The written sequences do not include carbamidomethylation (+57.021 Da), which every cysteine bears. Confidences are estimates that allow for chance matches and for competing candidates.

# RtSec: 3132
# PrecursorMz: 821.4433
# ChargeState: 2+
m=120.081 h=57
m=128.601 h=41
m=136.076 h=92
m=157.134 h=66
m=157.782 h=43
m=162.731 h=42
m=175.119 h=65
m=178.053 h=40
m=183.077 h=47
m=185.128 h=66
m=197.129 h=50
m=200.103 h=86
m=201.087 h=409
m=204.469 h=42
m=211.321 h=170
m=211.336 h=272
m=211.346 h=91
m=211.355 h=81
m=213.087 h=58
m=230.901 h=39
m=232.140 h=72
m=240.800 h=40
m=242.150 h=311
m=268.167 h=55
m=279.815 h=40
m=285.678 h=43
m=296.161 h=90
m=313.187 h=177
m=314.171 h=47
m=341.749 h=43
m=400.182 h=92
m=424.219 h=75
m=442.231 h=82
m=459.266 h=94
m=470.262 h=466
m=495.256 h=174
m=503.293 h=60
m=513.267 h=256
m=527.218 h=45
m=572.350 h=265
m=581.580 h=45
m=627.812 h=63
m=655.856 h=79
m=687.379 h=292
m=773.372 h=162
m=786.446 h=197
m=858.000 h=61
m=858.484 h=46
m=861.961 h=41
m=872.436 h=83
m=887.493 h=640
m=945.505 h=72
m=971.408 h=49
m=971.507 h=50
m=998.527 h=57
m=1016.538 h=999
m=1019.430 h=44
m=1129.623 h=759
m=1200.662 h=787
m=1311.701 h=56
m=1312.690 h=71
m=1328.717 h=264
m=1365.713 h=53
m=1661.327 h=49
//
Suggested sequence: EAIQAIETVDLNLGR, very strong, 99%
Modified residues: none
Mass error: -0.8 ppm
Intensity explained: 69%
Backbone bonds with an ion: 12 of 14
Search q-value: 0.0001
Protein: 2,3-bisphosphoglycerate-independent phosphoglycerate mutase (gpmI, P74507)
Location: 408-422
Observed mass: 1640.872 Da
Order not fixed by the main ion series: E1-A2, N12-L13
Peak assignments: 175.119: y1+, 232.140: y2+, 459.266: y4+, 572.350: y5+, 687.379: y6+, 786.446: y7+, 887.493: y8+, 1016.538: y9+, 1129.623: y10+, 1200.662: y11+, 1328.717: y12+, 201.087: b2+, 314.171: b3+, 442.231: b4+, 513.267: b5+, 998.527: y9-H2O+, 1311.701: y12-NH3+, 655.856: y12-H2O++, 183.077: b2-H2O+, 296.161: b3-H2O+, 424.219: b4-H2O+, 495.256: b5-H2O+, 157.134: AI-CO internal, 185.128: AI internal, 200.103: QA internal, 242.150: IQ internal, 313.187: AIQ internal

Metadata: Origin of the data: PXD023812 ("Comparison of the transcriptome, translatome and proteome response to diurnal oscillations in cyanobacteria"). Material from Synechocystis sp. PCC 6803 substr. GT-I was analysed. Sample details: strain: PCC 6803 substrain GT-I; material: cells; medium: BG-11; setting: turbidostat photobioreactor, artificial day-night light regime, 7% CO2. Protein cleavage by trypsin. Fragment spectra were generated by HCD and measured on Q Exactive HF.